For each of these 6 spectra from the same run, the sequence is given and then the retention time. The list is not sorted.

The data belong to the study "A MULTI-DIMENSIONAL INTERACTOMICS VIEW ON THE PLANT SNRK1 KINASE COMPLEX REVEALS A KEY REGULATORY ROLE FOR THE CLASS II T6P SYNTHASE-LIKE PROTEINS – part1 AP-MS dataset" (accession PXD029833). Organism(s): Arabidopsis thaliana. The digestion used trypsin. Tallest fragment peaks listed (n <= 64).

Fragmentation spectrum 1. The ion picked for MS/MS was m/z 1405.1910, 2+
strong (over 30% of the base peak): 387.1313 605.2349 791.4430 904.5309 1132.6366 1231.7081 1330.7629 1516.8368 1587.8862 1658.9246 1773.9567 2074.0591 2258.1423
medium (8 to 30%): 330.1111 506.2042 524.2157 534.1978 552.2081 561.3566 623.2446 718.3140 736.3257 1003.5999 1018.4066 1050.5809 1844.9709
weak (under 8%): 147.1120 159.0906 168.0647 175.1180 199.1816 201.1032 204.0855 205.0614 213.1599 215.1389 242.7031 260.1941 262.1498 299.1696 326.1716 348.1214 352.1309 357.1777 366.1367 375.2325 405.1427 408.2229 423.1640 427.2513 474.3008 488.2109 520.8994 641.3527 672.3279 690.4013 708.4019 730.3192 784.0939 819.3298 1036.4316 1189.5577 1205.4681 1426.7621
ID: EAM(ox)GFALDNADAAGEVVEVLTESLTLK 0.99
Ions assigned: 147.1120 = y1, 260.1941 = y2, 561.3566 = y5, 690.4013 = y6, 791.4430 = y7, 904.5309 = y8, 1003.5999 = y9, 1132.6366 = y10, 1231.7081 = y11, 1330.7629 = y12, 1516.8368 = y14, 1587.8862 = y15, 1658.9246 = y16, 1773.9567 = y17, 1844.9709 = y18, 2074.0591 = y20, 2258.1423 = y22, 348.1214 = b3, 405.1427 = b4, 552.2081 = b5, 623.2446 = b6, 736.3257 = b7, 1036.4316 = b10, 330.1111 = b3-18, 387.1313 = b4-18, 488.2109 = b5-64, 534.1978 = b5-18, 605.2349 = b6-18, 672.3279 = b7-64, 718.3140 = b7-18, 1018.4066 = b10-18, 1205.4681 = b12-17, 524.2157 = a5, 205.0614 = int(M(ox)G), 213.1599 = int(VL), 215.1389 = int(LT), 352.1309 = int(M(ox)GF), 423.1640 = int(AM(ox)GF), 427.2513 = int(VVEV)
RT: 38.8 min

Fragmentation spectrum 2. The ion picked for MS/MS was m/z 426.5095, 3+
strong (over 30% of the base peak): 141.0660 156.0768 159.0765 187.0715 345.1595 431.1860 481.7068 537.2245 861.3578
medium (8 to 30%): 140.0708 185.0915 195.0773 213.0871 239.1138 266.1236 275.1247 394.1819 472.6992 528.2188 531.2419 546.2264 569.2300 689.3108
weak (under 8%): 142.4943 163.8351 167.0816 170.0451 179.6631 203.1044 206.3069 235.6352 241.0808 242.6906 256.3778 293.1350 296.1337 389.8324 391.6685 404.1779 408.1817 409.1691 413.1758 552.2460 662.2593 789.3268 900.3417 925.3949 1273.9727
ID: GEETGDGTHTHH 0.99
Ions assigned: 156.0768 = y1, 293.1350 = y2, 394.1819 = y3, 531.2419 = y4, 266.1236 = y4^2, 689.3108 = y6, 345.1595 = y6^2, 861.3578 = y8, 431.1860 = y8^2, 481.7068 = y9^2, 546.2264 = y10^2, 187.0715 = b2, 275.1247 = y2-18, 472.6992 = y9-18^2, 537.2245 = y10-18^2, 159.0765 = a2, 239.1138 = int(TH), 296.1337 = int(GTH)
RT: 18.5 min

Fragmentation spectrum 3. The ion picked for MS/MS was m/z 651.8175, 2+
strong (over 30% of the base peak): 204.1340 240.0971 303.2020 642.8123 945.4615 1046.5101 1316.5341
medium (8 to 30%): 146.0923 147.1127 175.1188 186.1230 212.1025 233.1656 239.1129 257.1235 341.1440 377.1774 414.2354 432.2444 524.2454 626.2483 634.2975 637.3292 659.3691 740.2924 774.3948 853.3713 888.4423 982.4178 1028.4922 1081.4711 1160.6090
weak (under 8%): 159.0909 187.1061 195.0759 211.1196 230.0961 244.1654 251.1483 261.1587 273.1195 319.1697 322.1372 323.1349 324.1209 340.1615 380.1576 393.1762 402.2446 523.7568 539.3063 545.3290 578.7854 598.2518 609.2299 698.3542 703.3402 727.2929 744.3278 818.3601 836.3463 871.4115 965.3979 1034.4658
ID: QQTGNDNIEVGK 0.99
Ions assigned: 147.1127 = y1, 204.1340 = y2, 303.2020 = y3, 432.2444 = y4, 545.3290 = y5, 659.3691 = y6, 774.3948 = y7, 888.4423 = y8, 945.4615 = y9, 1046.5101 = y10, 523.7568 = y10^2, 257.1235 = b2, 186.1230 = y2-18, 187.1061 = y2-17, 414.2354 = y4-18, 871.4115 = y8-17, 1028.4922 = y10-18, 578.7854 = y11-18^2, 239.1129 = b2-18, 240.0971 = b2-17, 340.1615 = b3-18, 341.1440 = b3-17, 626.2483 = b6-18, 740.2924 = b7-18, 853.3713 = b8-18, 982.4178 = b9-18, 642.8123 = parent-18^2, 273.1195 = int(TGN)
RT: 23.4 min

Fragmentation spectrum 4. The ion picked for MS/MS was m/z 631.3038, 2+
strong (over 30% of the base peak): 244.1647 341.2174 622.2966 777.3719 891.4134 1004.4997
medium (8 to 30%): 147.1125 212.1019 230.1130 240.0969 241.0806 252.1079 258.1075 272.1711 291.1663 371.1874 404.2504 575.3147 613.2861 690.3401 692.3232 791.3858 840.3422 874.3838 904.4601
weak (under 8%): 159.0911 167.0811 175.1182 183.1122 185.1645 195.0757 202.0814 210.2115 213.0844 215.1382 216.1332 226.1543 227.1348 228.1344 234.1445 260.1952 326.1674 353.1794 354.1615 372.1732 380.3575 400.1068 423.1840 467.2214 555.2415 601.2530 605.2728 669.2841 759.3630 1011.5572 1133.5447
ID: QELNSDGNLGSK 0.99
Ions assigned: 147.1125 = y1, 234.1445 = y2, 291.1663 = y3, 404.2504 = y4, 575.3147 = y6, 690.3401 = y7, 777.3719 = y8, 891.4134 = y9, 1004.4997 = y10, 1133.5447 = y11, 258.1075 = b2, 371.1874 = b3, 216.1332 = y2-18, 759.3630 = y8-18, 874.3838 = y9-17, 240.0969 = b2-18, 241.0806 = b2-17, 353.1794 = b3-18, 354.1615 = b3-17, 467.2214 = b4-18, 555.2415 = b5-17, 669.2841 = b6-18, 840.3422 = b8-18, 230.1130 = a2, 622.2966 = parent-18^2, 202.0814 = int(NS), 228.1344 = int(LN)
RT: 23.6 min

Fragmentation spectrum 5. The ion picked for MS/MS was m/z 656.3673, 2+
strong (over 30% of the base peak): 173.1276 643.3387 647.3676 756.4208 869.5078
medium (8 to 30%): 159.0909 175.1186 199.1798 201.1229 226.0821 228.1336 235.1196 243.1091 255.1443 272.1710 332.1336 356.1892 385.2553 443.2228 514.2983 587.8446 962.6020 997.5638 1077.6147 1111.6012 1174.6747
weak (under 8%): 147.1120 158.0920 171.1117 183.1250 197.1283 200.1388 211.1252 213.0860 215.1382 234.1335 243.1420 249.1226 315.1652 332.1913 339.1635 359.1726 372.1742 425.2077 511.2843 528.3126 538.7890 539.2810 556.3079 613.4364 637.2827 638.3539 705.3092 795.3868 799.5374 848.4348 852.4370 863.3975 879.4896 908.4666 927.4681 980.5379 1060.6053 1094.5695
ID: SLNQILEEIPR 0.99
Ions assigned: 175.1186 = y1, 272.1710 = y2, 385.2553 = y3, 514.2983 = y4, 643.3387 = y5, 756.4208 = y6, 869.5078 = y7, 997.5638 = y8, 1111.6012 = y9, 201.1229 = b2, 315.1652 = b3, 443.2228 = b4, 556.3079 = b5, 927.4681 = b8, 158.0920 = y1-17, 255.1443 = y2-17, 980.5379 = y8-17, 539.2810 = b5-17, 173.1276 = a2, 528.3126 = a5, 200.1388 = int(LN-28), 228.1336 = int(LN), 243.1091 = int(NQ), 356.1892 = int(LNQ), 372.1742 = int(LEE)
RT: 34.5 min

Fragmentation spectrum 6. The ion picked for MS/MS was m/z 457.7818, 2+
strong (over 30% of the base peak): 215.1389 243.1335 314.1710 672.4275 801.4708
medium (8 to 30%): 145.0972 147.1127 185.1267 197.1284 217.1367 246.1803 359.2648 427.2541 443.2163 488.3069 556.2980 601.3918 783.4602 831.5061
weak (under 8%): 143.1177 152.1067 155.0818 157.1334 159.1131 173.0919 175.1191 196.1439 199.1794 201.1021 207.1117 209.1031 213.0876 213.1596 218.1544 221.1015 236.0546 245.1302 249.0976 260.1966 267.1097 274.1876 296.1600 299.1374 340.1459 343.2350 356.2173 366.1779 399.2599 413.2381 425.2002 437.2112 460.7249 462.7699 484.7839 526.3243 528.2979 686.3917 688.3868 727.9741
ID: LEALEIVK 0.99
Ions assigned: 147.1127 = y1, 246.1803 = y2, 359.2648 = y3, 488.3069 = y4, 601.3918 = y5, 672.4275 = y6, 801.4708 = y7, 243.1335 = b2, 314.1710 = b3, 427.2541 = b4, 556.2980 = b5, 783.4602 = y7-18, 296.1600 = b3-18, 215.1389 = a2, 399.2599 = a4, 157.1334 = int(AL-28), 185.1267 = int(AL), 213.1596 = int(IV), 356.2173 = int(LEI), 443.2163 = int(EALE)
RT: 30.6 min